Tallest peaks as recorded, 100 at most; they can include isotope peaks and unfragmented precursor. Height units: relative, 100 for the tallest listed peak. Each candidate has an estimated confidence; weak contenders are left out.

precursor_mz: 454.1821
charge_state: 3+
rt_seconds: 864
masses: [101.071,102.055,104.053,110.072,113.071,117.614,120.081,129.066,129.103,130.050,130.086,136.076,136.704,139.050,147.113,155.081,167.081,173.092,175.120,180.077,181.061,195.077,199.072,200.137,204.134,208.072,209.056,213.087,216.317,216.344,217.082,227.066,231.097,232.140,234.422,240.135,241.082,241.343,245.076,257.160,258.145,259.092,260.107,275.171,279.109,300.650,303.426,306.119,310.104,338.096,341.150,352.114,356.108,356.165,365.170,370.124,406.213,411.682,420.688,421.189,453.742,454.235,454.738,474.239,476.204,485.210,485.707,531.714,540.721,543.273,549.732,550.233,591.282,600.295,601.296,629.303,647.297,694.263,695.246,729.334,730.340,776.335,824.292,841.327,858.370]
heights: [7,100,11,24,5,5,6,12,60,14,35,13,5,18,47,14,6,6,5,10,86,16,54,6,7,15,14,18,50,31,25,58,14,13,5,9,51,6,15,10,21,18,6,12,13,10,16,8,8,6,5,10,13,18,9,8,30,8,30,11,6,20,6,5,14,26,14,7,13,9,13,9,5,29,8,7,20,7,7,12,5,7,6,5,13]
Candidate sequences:
1. EDEEEEGHMQK | 0.99
Modified residues: none; Matched intensity: 54%; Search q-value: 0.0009; Termini: one end was not made by the enzyme
Fragment annotation:
- a1, 102.055
- y1-H2O, 129.103
- b2-H2O, 227.066
- int(EE-H2O), 241.082
- y1, 147.113
- y1-NH3, 130.086
- y3, 406.213
- y7-H2O(2+), 420.688
- y5, 600.295
- y8-H2O(2+), 485.210
- a2, 217.082
- immonium H, 110.072
- y2-NH3, 258.145
- int(EE), 259.092
- y6-H2O(2+), 356.165
- b2, 245.076
- int(EE-CO), 231.097
- y8-H2O(2+) 13C, 485.707
- y9-H2O(2+), 549.732
- y7, 858.370
- b3-H2O, 356.108
- y2, 275.171
- y6, 729.334
- y7-H2O(2+) 13C, 421.189
- immonium M, 104.053
- y2-H2O, 257.160
- y5(2+), 300.650
- y4, 543.273
- y9-H2O(2+) 13C, 550.233
- y6(2+), 365.170
- y5 13C, 601.296
- immonium Q, 101.071
- int(MQ), 260.107
- y6 13C, 730.340

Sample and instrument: Proteins were proteolysed with trypsin. Fragmentation: HCD.